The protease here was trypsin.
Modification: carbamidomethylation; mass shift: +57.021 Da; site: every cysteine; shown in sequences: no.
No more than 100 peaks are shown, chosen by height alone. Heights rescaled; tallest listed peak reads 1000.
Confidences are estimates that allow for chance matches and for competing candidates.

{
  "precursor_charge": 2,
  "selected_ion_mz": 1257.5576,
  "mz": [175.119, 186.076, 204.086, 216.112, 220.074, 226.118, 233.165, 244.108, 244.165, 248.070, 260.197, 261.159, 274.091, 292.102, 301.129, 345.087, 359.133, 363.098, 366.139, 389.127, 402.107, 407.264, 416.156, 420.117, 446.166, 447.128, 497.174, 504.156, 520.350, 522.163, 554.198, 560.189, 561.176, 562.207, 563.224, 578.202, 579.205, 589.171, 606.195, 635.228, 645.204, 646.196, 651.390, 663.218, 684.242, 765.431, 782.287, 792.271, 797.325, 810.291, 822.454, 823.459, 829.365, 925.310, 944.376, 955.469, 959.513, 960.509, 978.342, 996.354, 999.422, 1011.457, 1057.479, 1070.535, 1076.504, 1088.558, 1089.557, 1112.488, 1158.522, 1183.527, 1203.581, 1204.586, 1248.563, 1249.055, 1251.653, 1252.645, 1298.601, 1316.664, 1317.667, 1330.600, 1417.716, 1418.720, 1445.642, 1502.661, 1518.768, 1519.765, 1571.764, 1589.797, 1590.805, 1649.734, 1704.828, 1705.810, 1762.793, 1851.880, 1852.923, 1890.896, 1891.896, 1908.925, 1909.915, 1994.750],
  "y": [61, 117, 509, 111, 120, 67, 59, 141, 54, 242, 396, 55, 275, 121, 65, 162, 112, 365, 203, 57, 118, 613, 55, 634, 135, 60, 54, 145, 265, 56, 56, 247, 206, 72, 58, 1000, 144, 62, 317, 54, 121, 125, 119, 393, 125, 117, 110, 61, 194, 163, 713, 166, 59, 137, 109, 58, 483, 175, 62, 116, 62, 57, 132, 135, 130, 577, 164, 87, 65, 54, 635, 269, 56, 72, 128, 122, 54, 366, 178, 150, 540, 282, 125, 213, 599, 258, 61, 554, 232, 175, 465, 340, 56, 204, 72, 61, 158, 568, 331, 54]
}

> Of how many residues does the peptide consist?
A total of 22 residues.

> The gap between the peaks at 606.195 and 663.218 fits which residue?
The observed gap, 57.023, agrees with the residue mass of glycine (G), 57.021.

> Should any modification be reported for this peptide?
No.

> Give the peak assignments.
internal GW-CO at 216.112, a2 at 220.074, internal LF-CO at 233.165, internal GW at 244.108, b2 at 248.070, y2 at 260.197, internal LF at 261.159, internal GWG at 301.129, b3-H2O at 345.087, internal DGW at 359.133, b3 at 363.098, b4-H2O at 402.107, y3 at 407.264, internal DGWG at 416.156, b4 at 420.117, internal SDGW at 446.166, y4 at 520.350, a5 at 578.202, a5 iso1 at 579.205, b5 at 606.195, a6 at 635.228, b6-H2O at 645.204, y5 at 651.390, b6 at 663.218, y6 at 765.431, a7 at 782.287, b7-H2O at 792.271, b7 at 810.291, y7 at 822.454, y7 iso1 at 823.459, b8 at 925.310, y8 at 959.513, y8 iso1 at 960.509, b9-H2O at 978.342, b9 at 996.354, y9-H2O at 1070.535, y19(2+) at 1076.504, y9 at 1088.558, y9 iso1 at 1089.557, y10 at 1203.581, y10 iso1 at 1204.586, parent-H2O(2+) at 1248.563, parent-H2O(2+) iso1 at 1249.055, y11 at 1316.664, y11 iso1 at 1317.667, y12 at 1417.716, y12 iso1 at 1418.720, y13 at 1518.768, y13 iso1 at 1519.765, y14 at 1589.797, y14 iso1 at 1590.805, y15 at 1704.828, y16 at 1851.880, y17-H2O at 1890.896, y17-NH3 at 1891.896, y17 at 1908.925, y17 iso1 at 1909.915, b18 at 1994.750

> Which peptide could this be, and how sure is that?
CSDGWGFDATTLDEHGNMLFLK, probability 99%

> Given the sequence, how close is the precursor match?
Since the calculated m/z is 1257.5568, the error works out to +0.6 ppm.